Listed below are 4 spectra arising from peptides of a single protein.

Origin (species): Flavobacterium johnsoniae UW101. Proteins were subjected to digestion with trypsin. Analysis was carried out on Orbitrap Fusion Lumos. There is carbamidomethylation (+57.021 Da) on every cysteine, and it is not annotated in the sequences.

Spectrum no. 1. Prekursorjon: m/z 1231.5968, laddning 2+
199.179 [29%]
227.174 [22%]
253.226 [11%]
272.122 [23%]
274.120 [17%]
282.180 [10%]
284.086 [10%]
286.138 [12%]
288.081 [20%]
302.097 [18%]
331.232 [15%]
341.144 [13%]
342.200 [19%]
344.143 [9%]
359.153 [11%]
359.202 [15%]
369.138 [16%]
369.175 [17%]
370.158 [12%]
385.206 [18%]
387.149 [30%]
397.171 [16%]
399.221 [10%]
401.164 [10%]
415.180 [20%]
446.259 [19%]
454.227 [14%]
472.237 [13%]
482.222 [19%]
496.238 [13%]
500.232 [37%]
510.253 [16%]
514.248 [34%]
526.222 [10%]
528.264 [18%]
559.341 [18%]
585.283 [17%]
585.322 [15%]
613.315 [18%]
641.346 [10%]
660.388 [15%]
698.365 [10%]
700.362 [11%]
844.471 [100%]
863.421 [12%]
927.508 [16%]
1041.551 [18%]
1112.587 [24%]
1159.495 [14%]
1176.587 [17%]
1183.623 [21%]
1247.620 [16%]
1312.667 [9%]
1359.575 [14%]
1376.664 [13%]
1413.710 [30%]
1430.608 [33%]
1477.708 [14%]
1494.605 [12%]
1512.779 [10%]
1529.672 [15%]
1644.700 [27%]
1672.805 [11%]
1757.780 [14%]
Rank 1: LIDN(deam)GVLCVTEAANM(ox)PSTLDAIK (85%)
Matched peaks: 199.18 = a2+; 227.17 = b2+; 272.12 = internal N(deam)GV; 286.14 = internal PST; 288.08 = internal DN(deam)G; 331.23 = y3+; 342.20 = b3+; 344.14 = internal IDN(deam); 385.21 = internal N(deam)GVL; 387.15 = internal DN(deam)GV; 399.22 = internal PSTL; 401.16 = internal IDN(deam)G; 446.26 = y4+; 496.24 = b5-H2O+; 514.25 = b5+; 559.34 = y5+; 585.28 = internal PSTLDA; 585.32 = a6+; 613.32 = b6+; 660.39 = y6+; 844.47 = y8+; 927.51 = y9-CH4SO+; 1041.55 = y10-CH4SO+; 1112.59 = y11-CH4SO+; 1176.59 = y11+; 1183.62 = y12-CH4SO+; 1247.62 = y12+; 1312.67 = y13-CH4SO+; 1376.66 = y13+; 1413.71 = y14-CH4SO+; 1477.71 = y14+; 1512.78 = y15-CH4SO+; 1672.81 = y16-CH4SO+

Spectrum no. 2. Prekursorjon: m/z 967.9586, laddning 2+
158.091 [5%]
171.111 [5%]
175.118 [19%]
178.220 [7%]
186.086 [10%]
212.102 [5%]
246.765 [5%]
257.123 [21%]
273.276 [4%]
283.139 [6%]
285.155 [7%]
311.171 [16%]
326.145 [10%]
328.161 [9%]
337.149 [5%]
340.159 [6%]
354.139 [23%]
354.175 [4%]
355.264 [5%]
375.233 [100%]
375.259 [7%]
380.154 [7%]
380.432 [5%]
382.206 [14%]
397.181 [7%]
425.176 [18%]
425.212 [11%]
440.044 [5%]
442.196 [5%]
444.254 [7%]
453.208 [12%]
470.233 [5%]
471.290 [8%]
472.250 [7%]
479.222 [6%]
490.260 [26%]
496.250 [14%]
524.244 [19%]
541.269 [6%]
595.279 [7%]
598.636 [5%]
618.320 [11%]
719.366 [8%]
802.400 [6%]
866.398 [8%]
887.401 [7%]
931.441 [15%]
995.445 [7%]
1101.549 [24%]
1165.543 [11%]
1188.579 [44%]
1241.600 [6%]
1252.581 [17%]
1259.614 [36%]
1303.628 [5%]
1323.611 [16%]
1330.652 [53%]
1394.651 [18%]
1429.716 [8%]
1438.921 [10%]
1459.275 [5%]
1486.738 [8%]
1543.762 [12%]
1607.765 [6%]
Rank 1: AANAGGVAASGLEM(ox)TQN(deam)SIR (99%)
Matched peaks: 158.09 = y1-NH3+; 171.11 = internal VA; 175.12 = y1+; 186.09 = internal AN; 257.12 = b3+; 285.16 = internal AGGV; 328.16 = b4+; 375.23 = y3+; 425.18 = b6-NH3+; 442.20 = b6+; 472.25 = y4-H2O+; 490.26 = y4+; 524.24 = b7-NH3+; 541.27 = b7+; 595.28 = b8-NH3+; 618.32 = y5+; 719.37 = y6+; 802.40 = y7-CH4SO+; 866.40 = y7+; 931.44 = y8-CH4SO+; 995.45 = y8+; 1101.55 = y10-CH4SO+; 1165.54 = y10+; 1188.58 = y11-CH4SO+; 1252.58 = y11+; 1259.61 = y12-CH4SO+; 1323.61 = y12+; 1330.65 = y13-CH4SO+; 1394.65 = y13+; 1429.72 = y14-CH4SO+; 1486.74 = y15-CH4SO+; 1543.76 = y16-CH4SO+; 1607.77 = y16+

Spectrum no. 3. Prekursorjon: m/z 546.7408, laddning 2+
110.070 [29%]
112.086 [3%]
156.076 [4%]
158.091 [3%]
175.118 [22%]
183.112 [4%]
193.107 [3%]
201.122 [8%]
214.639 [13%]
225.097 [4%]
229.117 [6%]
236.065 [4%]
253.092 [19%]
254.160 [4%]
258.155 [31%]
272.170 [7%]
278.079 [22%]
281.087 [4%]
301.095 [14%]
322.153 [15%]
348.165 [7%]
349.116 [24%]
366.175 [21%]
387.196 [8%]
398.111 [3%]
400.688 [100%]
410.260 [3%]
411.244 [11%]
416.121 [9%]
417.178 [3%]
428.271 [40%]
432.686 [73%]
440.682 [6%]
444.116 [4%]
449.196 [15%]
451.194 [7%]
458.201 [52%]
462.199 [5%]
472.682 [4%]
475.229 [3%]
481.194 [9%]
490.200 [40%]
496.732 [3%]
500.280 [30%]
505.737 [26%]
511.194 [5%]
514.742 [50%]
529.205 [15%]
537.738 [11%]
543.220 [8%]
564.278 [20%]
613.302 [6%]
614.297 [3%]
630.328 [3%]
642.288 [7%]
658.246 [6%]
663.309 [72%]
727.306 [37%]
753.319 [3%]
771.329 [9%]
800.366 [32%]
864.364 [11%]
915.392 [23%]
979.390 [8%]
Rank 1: IDHM(diox)LEM(ox)R (90%)
Matched peaks: 110.07 = immonium H; 112.09 = immonium R-NH3; 158.09 = y1-NH3+; 175.12 = y1+; 201.12 = a2+; 229.12 = b2+; 258.16 = y2-CH4SO+; 322.15 = y2+; 348.17 = b3-H2O+; 366.18 = b3+; 387.20 = y3-CH4SO+; 400.69 = y6-CH4SO++; 416.12 = internal DHM(diox); 432.69 = y6++; 451.19 = y3+; 458.20 = y7-CH4SO++; 481.19 = y7-H2O++; 490.20 = y7++; 500.28 = y4-CH4SO+; 511.19 = b4-H2O+; 514.74 = prec-CH4SO++; 529.21 = b4+; 537.74 = prec-H2O++; 543.22 = internal HM(diox)LE; 564.28 = y4+; 614.30 = a5+; 642.29 = b5+; 663.31 = y5-CH4SO+; 727.31 = y5+; 753.32 = b6-H2O+; 771.33 = b6+; 800.37 = y6-CH4SO+; 864.36 = y6+; 915.39 = y7-CH4SO+; 979.39 = y7+

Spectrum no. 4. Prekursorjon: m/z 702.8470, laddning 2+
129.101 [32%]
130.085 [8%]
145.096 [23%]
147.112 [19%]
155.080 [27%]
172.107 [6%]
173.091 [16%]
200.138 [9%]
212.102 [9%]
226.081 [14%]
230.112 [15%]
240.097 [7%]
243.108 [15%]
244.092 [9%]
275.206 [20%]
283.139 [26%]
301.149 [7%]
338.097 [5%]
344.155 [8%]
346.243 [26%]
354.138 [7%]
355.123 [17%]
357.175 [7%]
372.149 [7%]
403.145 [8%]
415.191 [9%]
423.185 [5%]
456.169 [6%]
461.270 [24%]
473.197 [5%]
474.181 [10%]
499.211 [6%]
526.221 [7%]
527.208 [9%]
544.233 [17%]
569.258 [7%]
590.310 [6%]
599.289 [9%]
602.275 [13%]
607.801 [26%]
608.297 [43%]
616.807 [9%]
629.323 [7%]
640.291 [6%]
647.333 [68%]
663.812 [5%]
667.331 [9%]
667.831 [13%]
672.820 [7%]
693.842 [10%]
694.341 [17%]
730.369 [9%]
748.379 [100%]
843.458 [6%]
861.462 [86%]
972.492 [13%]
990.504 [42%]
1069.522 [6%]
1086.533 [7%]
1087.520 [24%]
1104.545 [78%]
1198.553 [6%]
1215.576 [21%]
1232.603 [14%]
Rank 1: ATQNELTGEDAKK (99%)
Matched peaks: 129.10 = y1-H2O+; 130.09 = y1-NH3+; 145.10 = a2+; 147.11 = y1+; 155.08 = b2-H2O+; 173.09 = b2+; 200.14 = internal AK; 212.10 = internal TQ-H2O; 226.08 = internal NE-H2O; 230.11 = internal TQ; 243.11 = internal QN; 244.09 = internal NE; 275.21 = y2+; 283.14 = b3-H2O+; 301.15 = b3+; 344.16 = internal TQN; 346.24 = y3+; 354.14 = internal QNE-H2O; 357.18 = internal NEL; 372.15 = internal QNE; 403.15 = internal TGED; 415.19 = b4+; 461.27 = y4+; 473.20 = internal TQNE; 526.22 = b5-H2O+; 527.21 = b5-NH3+; 544.23 = b5+; 590.31 = y5+; 607.80 = y11-H2O++; 608.30 = y11-NH3++; 616.81 = y11++; 629.32 = y6-H2O+; 640.29 = b6-NH3+; 647.33 = y6+; 667.33 = y12++; 667.83 = y12++ M+1; 693.84 = prec-H2O++; 694.34 = prec-NH3++; 730.37 = y7-H2O+; 748.38 = y7+; 843.46 = y8-H2O+; 861.46 = y8+; 972.49 = y9-H2O+; 990.50 = y9+; 1086.53 = y10-H2O+; 1087.52 = y10-NH3+; 1104.55 = y10+; 1215.58 = y11-NH3+; 1232.60 = y11+

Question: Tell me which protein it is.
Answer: Glutamate dehydrogenase (Fjoh_0708, A5FM33).

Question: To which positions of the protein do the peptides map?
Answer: IDHMLEMR (277-284), ATQNELTGEDAKK (321-333), LIDNGVLCVTEAANMPSTLDAIK (334-356), AANAGGVAASGLEMTQNSIR (370-389).

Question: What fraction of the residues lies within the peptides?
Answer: The peptides include 64 of the 447 residues of the protein (14%).